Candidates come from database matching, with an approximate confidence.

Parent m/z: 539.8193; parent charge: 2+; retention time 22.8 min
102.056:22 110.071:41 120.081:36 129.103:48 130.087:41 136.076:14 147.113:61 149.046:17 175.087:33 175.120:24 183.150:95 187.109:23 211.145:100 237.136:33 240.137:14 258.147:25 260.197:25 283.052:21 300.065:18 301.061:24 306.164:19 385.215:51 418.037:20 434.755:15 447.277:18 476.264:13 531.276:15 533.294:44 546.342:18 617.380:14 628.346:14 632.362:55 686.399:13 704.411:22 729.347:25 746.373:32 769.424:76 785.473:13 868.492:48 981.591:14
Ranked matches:
#1 PLVHVASVEK	0.99
Molecular formula: C49H83N13O14
Calculated monoisotopic mass: 1077.6182 Da
Explained intensity: 69%
Cleavages seen: 7 of 9
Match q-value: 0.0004
Protein match: Cytochrome c peroxidase, mitochondrial (CCP1, P00431)
Residues: 70-79
Identified fragments:
147.113 y1 +K
533.294 y5
632.362 y6 +V
769.424 y7 +H
385.215 y7++
868.492 y8 +V
211.145 b2 +PL
447.277 b4 +VH
546.342 b5 +V
617.380 b6 +A
704.411 b7 +S
129.103 y1-H2O
130.087 y1-NH3
258.147 y2-H2O
686.399 b7-H2O
785.473 b8-H2O
183.150 a2
187.109 SV internal
237.136 VH internal
102.056 imm E
110.071 imm H

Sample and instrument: Source organism: Saccharomyces cerevisiae. Recorded for this sample: material: mitochondria; genotype: wild type; method: Orbitrap Exploris 480, DDA positive mode. Peptides were produced with trypsin as the protease. Fragmentation technique: HCD.